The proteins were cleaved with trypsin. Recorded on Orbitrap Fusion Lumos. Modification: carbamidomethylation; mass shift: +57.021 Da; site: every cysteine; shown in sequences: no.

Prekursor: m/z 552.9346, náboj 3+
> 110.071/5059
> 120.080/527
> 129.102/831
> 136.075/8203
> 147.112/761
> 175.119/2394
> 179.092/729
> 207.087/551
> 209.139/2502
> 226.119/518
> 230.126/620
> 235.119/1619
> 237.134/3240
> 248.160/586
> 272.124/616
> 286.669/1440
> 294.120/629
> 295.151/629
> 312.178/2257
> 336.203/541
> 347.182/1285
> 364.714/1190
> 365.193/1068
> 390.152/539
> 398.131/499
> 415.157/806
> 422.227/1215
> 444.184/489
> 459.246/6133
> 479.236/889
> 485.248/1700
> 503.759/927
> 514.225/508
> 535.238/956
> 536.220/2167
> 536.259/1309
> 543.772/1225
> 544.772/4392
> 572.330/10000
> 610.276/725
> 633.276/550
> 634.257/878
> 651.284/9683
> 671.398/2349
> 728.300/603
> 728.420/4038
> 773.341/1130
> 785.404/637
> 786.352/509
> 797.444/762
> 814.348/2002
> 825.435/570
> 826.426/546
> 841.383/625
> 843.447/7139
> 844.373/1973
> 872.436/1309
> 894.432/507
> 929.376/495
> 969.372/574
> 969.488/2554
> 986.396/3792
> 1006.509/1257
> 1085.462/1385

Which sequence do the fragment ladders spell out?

Charge 3+ and m/z 552.9346 put the neutral mass of the precursor at 1655.782 Da.

y ladder from the C-terminus, baseline water + proton = 19.018:
y1 175.119: +156.101 = R
y2 312.178: +137.059 = H
y3 459.246: +147.068 = F
y4 572.330: +113.084 = L/I
y5 671.398: +99.068 = V
y6 728.420: +57.022 = G
y7 843.447: +115.027 = a mass that would fit D
y8 1006.509: +163.062 = Y
Remainder from the last y ion to MH+: 650.28 = a gap (residues unknown)

b-ion ladder, read starting at the N-terminus, from a single proton (1.007):
b2 237.134: +236.127 = a gap, perhaps H + V
b3 365.193: +128.059 = Q
b4 479.236: +114.043 = N
b5 536.259: +57.023 = G
b6 651.284: +115.025 = D
b7 814.348: +163.064 = Y
b8 929.376: +115.028 = a mass that would fit D
b9 986.396: +57.020 = G
b10 1085.462: +99.066 = V

These singly charged ions give only part of the sequence: <gap 236.127>QNGDY<gap 115.028>GVLFHR. Leu and Ile weigh the same, so both are written L.

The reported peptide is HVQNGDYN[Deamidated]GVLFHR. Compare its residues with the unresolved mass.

The gap of 236.127 is HV, calculated 236.127.
The gap of 115.028 is N[Deamidated], calculated 115.027.
The whole peptide comes to 1655.780 Da, against 1655.782 measured.

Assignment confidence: 99%
Ion assignments: 110.071 = imm(H), 120.080 = imm(F), 136.075 = imm(Y), 175.119 = y1, 209.139 = a2, 230.126 = y3(2+), 237.134 = b2, 272.124 = internal N[Deamidated]GV, 286.669 = y4(2+), 295.151 = y2-17, 312.178 = y2, 336.203 = y5(2+), 347.182 = b3-18, 364.714 = y6(2+), 365.193 = b3, 415.157 = internal QNGD, 422.227 = y7(2+), 459.246 = y3, 479.236 = b4, 503.759 = y8(2+), 536.259 = b5, 572.330 = y4, 633.276 = b6-18, 634.257 = b6-17, 651.284 = b6, 671.398 = y5, 728.420 = y6, 786.352 = a7, 814.348 = b7, 826.426 = y7-17, 843.447 = y7, 929.376 = b8, 969.372 = b9-17, 986.396 = b9, 1006.509 = y8, 1085.462 = b10